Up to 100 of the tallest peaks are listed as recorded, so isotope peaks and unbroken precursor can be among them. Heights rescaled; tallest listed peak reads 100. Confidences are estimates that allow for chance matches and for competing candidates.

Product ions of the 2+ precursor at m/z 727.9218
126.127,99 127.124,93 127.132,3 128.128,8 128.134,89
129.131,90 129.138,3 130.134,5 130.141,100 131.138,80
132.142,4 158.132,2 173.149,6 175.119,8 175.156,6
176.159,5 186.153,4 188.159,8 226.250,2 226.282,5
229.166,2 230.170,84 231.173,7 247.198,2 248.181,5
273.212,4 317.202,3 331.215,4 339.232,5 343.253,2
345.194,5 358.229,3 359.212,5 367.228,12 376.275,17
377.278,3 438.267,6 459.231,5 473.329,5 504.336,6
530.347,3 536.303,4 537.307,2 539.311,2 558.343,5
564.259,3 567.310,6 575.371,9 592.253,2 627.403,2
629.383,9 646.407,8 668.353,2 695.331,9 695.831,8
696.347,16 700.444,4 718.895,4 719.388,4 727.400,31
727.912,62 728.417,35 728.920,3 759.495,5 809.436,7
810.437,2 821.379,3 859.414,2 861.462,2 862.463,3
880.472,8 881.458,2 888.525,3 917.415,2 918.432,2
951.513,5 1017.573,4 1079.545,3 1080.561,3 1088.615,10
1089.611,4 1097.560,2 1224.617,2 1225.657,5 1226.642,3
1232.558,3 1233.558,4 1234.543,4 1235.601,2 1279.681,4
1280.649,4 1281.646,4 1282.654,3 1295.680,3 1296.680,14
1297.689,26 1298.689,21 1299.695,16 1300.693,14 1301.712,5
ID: (tmt)-HAEELAAQK(tmt)
Reliability: 0.99
Other possibilities: none in contention
PTMs: a TMT 6/10/11-plex tag on the N-terminus and a TMT 6/10/11-plex tag on K9
Molecular formula: C58[13C]8H109N15[15N]2O19
Theoretical neutral mass: 1453.8295 Da
Backbone bonds with an ion: 8 of 8
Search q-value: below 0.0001
From protein: Cyclin-T1 (CCNT1, O60563)
Protein positions: 396-404
Species: Homo sapiens
Observed mass: 1453.829 Da
Order not fixed by the main ion series: none
Assigned peaks:
- y1+, 376.275
- y2+, 504.336
- y3+, 575.371
- y4+, 646.407
- y5+, 759.495
- y6+, 888.525
- y7+, 1017.573
- y8+, 1088.615
- b1+, 367.228
- b2+, 438.267
- b3+, 567.310
- b4+, 696.347
- b5+, 809.436
- b6+, 880.472
- b7+, 951.513
- y3-NH3+, 558.343
- y4-NH3+, 629.383
- y8-NH3++, 536.303
- b6-H2O+, 862.463
- a1+, 339.232
- a3+, 539.311
- a4+, 668.353
- tag ion, 230.170
- reporter, 126.127
- reporter, 127.124
- reporter, 127.132
- reporter, 128.128
- reporter, 128.134
- reporter, 129.131
- reporter, 129.138
- reporter, 130.134
- reporter, 130.141
- reporter, 131.138
- reporter isotope, 132.142
- tag ion isotope, 231.173
- y1+ isotope, 377.278
- b5+ isotope, 810.437
- y8+ isotope, 1089.611

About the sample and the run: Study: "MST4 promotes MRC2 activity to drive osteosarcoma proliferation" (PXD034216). This one is from Homo sapiens. Recorded for this sample: strain: SaOS-2; material: osteosarcoma cells; tmt mix: MST4 overexpression and empty vector control, three replicates each. Protein cleavage by trypsin. Run on Orbitrap Fusion, fragmented with HCD.